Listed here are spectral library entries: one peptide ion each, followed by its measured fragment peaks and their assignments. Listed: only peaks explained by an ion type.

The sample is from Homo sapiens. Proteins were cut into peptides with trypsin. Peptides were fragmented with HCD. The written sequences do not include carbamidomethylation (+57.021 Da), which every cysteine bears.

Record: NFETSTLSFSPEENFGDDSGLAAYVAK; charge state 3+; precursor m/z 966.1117
120.081 40 imm F
129.102 10 y1-H2O
136.076 11 imm Y
147.113 17 y1
185.092 8 int. SP
199.108 13 int. PE-CO
218.150 39 y2
227.103 25 int. PE
234.124 42 a2
235.107 9 int. SF
245.093 10 b2-NH3
262.119 39 b2
277.118 7 int. FE
314.137 9 int. SPE
317.218 33 y3
356.146 28 int. PEE
374.136 7 b3-NH3
391.161 30 b3
443.180 12 int. SPEE
470.189 28 int. PEEN
474.198 7 b4-H2O
480.283 38 y4
492.209 20 b4
551.320 32 y5
561.232 8 b5-H2O
617.258 19 int. PEENF
622.357 39 y6
662.281 7 b6-H2O
735.436 10 y7
775.364 15 b7-H2O
776.354 8 b7-NH3
792.463 24 y8
879.495 28 y9
882.904 7 y17-H2O++
883.405 13 y17-NH3++
891.914 37 y17++
892.414 46 y17++ M+1
935.429 14 y18++
994.518 27 y10
1096.496 8 b10-H2O
1109.545 22 y11
1148.558 8 y12-H2O
1166.572 100 y12
1313.641 24 y13
1427.691 18 y14
1556.734 7 y15
1557.734 8 y15 M+1
Match probability: 0.99

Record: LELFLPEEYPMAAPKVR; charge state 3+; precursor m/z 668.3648
102.055 24 imm E
104.053 11 imm M
120.081 100 imm F
136.076 82 imm Y
175.119 21 y1
199.107 18 int. PE-CO
215.139 57 a2
227.102 33 int. PE
233.165 33 int. LF-CO
243.134 96 b2
261.160 39 int. LF
356.146 36 int. PEE
356.217 33 b3
374.245 8 int. LFL
390.203 12 int. ELF
435.254 12 y8++
475.294 6 a4
499.335 12 y4
503.287 12 b4
519.207 20 int. PEEY
570.371 7 y5
694.355 69 y12++
750.899 16 y13++
751.400 17 y13++ M+1
869.502 64 y8
1032.568 11 y9
1161.612 8 y10
1387.715 7 y12
Match probability: 0.99

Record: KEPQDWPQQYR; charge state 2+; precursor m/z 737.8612
175.120 8 y1
226.119 24 int. PQ
240.136 28 b2-H2O
258.146 5 b2
338.184 5 y2
341.147 20 int. PQD
466.241 4 y3
527.228 11 int. PQDW
560.758 2 y8++
594.298 5 y4
598.286 12 b5
600.286 4 y9-H2O++
600.782 8 y9-NH3++
609.291 100 y9++
674.326 3 y5-NH3
691.355 64 y5
877.433 50 y6
992.465 33 y7
1120.524 8 y8
1217.579 63 y9
1346.639 5 y10
Match probability: 0.99

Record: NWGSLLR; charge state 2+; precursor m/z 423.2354
158.094 3 y1-NH3
159.092 23 imm W
175.119 23 y1
201.124 1 int. SL
240.135 9 int. GSL-H2O
258.146 6 int. GSL
271.177 7 y2-NH3
273.135 29 a2
283.119 4 b2-H2O
284.102 7 b2-NH3
288.203 11 y2
301.129 3 b2
357.702 4 y6-NH3++
371.231 1 int. GSLL
384.261 2 y3-NH3
401.288 7 y3
414.723 3 precursor-NH3++
488.320 18 y4
527.331 8 y5-H2O
528.318 5 y5-NH3
545.342 100 y5
731.422 4 y6
Match probability: 0.99